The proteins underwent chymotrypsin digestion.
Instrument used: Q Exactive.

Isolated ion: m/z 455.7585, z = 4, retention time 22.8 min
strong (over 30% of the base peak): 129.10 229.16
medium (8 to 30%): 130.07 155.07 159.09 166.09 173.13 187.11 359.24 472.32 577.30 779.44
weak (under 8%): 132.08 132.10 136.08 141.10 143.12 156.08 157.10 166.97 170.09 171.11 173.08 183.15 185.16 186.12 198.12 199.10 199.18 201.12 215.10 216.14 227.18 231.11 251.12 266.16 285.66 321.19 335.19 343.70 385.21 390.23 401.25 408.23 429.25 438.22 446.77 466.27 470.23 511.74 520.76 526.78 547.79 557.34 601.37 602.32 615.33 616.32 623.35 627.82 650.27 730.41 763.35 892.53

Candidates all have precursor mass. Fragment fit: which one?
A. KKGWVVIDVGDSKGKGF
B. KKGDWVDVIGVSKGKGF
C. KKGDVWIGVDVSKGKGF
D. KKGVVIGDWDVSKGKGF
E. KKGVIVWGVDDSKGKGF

KKGDWVDVIGVSKGKGF, labeled B.

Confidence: very strong
Ion assignments:
129.10	b2++
159.09	imm(W)
166.09	y1
385.21	int. DVIG
390.23	y8++
401.25	a4
408.23	y4
429.25	b4
446.77	y9++
615.33	b5
623.35	y6
779.44	y8
892.53	y9